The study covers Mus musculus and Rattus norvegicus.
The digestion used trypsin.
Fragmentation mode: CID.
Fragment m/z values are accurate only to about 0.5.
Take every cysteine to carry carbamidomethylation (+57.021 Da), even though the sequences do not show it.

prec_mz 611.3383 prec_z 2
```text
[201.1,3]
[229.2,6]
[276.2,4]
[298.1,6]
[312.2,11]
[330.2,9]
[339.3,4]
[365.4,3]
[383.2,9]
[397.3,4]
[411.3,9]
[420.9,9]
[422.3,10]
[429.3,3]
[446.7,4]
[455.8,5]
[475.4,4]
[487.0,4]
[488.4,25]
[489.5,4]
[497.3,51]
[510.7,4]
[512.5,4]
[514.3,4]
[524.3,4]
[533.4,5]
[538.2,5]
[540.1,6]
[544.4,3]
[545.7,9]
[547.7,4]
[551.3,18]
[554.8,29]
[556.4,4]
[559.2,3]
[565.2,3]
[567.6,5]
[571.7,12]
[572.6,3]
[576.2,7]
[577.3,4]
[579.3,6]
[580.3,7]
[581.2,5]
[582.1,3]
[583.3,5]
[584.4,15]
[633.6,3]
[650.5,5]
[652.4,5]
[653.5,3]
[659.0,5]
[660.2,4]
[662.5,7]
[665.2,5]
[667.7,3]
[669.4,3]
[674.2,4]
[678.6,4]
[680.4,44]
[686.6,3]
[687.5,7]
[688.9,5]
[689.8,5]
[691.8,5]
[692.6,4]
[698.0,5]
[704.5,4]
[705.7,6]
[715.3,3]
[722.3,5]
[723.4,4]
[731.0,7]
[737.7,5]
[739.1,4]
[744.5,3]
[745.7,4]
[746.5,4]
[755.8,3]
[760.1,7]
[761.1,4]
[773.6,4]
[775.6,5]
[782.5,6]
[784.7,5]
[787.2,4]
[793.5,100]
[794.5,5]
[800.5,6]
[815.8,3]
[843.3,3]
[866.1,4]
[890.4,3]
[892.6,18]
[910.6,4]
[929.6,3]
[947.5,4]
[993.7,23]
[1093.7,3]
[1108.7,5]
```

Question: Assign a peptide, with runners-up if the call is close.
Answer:
1. LDTVLEEFKK (prob. 99%)

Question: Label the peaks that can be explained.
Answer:
- b(2)+, 229.2
- b(3)-H2O+, 312.2
- b(3)+, 330.2
- b(4)-H2O+, 411.3
- y(3)+, 422.3
- b(4)+, 429.3
- y(8)-H2O++, 488.4
- y(8)++, 497.3
- b(5)-H2O+, 524.3
- y(4)-H2O+, 533.4
- y(4)+, 551.3
- y(9)++, 554.8
- y(5)+, 680.4
- b(7)-H2O+, 782.5
- y(6)+, 793.5
- y(6)+ iso1, 794.5
- b(7)+, 800.5
- y(7)+, 892.6
- b(8)-H2O+, 929.6
- b(8)+, 947.5
- y(8)+, 993.7
- y(9)+, 1108.7

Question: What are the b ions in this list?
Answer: b2, b3, b4, b7 and b8.

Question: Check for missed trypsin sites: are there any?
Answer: n = 1; after K9.